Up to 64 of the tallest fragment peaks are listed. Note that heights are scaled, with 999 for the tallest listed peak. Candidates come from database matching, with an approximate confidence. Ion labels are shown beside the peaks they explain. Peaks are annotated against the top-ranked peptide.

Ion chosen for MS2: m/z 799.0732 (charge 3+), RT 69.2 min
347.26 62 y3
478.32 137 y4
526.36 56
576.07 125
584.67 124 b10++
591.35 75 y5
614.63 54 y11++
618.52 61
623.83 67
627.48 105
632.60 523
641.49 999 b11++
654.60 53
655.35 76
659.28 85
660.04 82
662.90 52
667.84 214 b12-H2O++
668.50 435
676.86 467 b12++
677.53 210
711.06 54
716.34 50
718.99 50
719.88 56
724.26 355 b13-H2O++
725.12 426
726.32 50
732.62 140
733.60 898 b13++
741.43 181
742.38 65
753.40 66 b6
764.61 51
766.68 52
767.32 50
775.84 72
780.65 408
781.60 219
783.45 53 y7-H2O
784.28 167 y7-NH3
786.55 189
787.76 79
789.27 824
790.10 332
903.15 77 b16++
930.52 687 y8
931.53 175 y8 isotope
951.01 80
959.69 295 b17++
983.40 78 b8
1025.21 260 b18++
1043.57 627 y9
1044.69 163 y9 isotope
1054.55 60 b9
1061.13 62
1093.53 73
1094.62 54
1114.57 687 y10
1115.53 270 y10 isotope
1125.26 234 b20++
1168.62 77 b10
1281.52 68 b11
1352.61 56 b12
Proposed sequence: MHQLENTEANIALEPLLMAEK (confidence 99%)
Elemental formula: C103H171N27O34S2
Calculated mass: 2394.1923 Da
Precursor mass error: +2.3 ppm
Share of listed intensity explained: 57%
Precursor neutral mass: 2394.198 Da
Order not shown by the fragments: M1-N6, T7-E8, E14-L16, A19-E20

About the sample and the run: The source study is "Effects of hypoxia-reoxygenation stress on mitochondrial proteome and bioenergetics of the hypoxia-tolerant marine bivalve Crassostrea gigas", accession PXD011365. The sample was obtained from Magallana gigas. Recorded for this sample: material: gill mitochondria. enzyme=trypsin. Fragmented using CID. Expect fragment mass errors of up to 0.5 m/z.